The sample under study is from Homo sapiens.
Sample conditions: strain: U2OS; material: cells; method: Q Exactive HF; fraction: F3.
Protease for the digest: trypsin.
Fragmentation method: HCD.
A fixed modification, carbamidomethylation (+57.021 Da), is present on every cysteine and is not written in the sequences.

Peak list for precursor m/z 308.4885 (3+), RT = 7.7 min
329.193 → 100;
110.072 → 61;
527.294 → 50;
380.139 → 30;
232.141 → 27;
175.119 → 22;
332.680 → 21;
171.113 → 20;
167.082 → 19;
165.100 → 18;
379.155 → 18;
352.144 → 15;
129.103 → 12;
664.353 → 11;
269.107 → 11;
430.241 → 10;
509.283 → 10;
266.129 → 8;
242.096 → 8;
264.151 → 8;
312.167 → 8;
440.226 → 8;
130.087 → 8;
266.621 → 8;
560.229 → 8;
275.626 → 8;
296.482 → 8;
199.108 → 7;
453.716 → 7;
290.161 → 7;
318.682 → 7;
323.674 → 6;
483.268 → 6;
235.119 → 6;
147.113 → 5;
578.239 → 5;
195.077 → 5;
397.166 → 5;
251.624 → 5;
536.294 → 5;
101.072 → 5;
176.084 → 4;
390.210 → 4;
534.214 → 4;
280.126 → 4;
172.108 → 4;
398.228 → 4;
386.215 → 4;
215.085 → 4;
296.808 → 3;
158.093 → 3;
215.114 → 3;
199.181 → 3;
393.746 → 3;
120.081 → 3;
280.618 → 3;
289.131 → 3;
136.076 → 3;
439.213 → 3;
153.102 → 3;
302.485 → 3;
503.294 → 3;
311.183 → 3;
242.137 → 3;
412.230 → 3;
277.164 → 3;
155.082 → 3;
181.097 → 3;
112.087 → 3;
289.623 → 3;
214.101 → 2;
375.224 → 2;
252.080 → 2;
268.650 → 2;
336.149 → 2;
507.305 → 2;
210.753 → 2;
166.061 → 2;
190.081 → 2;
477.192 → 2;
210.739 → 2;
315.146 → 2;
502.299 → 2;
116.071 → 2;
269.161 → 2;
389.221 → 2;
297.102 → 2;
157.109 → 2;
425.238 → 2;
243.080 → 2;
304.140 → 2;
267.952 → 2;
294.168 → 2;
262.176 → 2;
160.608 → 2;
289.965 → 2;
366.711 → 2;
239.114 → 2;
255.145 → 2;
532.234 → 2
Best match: QMHPTPGR (prob. 99%)
Modified residues: none | Monoisotopic mass: 922.4443 Da | Mass error: -0.7 ppm | Species: Homo sapiens | Measured neutral mass: 922.444 Da | Residues whose order the peaks leave open: Q1-M2
Assignments: a1 = 101.072 | imm(H) = 110.072 | imm(R-NH3) = 112.087 | int(PG) = 155.082 | y1-H2O = 157.109 | y1-NH3 = 158.093 | y3^2 = 165.100 | int(PT-CO) = 171.113 | y1 = 175.119 | int(PT-H2O) = 181.097 | b3-H2O^2 = 190.081 | int(PT) = 199.108 | y2-NH3 = 215.114 | y2 = 232.141 | int(HP) = 235.119 | b2-H2O = 242.096 | b2-NH3 = 243.080 | y5-H2O^2 = 255.145 | y5^2 = 264.151 | int(MH) = 269.107 | b5-H2O^2 = 289.131 | b5-NH3^2 = 289.623 | precursor-H2O^3 = 302.485 | y3-H2O = 311.183 | y3-NH3 = 312.167 | y6-H2O^2 = 323.674 | y3 = 329.193 | y6^2 = 332.680 | b3-H2O = 379.155 | b3-NH3 = 380.139 | b3 = 397.166 | y4-H2O = 412.230 | y4 = 430.241 | b4-NH3 = 477.192 | y5-H2O = 509.283 | y5 = 527.294 | b5-NH3 = 578.239 | y6 = 664.353